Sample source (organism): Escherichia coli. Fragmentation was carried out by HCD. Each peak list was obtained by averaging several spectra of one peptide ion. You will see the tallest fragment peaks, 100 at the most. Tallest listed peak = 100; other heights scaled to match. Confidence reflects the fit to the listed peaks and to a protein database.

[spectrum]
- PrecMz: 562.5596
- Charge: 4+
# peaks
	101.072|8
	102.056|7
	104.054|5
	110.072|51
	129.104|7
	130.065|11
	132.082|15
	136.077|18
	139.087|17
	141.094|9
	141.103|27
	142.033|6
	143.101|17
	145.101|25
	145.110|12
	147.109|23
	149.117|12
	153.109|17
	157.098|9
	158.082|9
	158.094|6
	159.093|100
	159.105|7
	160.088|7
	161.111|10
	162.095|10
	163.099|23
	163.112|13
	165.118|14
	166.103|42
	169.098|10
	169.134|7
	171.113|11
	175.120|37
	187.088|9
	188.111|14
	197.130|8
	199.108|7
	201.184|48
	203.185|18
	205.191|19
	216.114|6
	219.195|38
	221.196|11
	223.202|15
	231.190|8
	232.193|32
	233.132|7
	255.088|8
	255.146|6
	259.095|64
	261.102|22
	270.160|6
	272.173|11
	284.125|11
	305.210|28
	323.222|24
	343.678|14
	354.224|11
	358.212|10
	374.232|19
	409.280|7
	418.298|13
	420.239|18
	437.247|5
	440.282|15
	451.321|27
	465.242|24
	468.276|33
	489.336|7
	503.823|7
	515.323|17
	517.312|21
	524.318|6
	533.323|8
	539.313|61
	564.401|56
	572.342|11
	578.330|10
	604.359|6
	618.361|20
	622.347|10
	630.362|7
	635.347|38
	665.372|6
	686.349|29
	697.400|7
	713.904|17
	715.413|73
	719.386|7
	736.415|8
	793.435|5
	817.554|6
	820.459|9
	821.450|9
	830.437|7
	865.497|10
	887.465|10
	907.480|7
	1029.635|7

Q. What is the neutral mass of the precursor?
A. Mass (neutral) 2246.209 Da, computed as (m/z − 1.00728) × 4.

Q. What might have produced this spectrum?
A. [+304.2054]-C[+57.0215]LGWPADNPDLK[+304.2054]PR [confident, 99%]

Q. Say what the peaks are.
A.
mz,ion
158.09,y1-NH3+
159.09,Imm-W
175.12,y1+
255.15,y2-NH3+
272.17,y2+
305.21,intact tag
409.28,y4++
420.24,y8+++
437.25,a1+
465.24,b1+
515.32,y6++
572.34,y7++
578.33,b2+
635.35,b3+
665.37,y9++
713.90,y10++
817.55,y4+
1029.64,y6+

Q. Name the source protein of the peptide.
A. Oxygen-insensitive NADPH nitroreductase (nfsA, P17117), residues 156 to 169.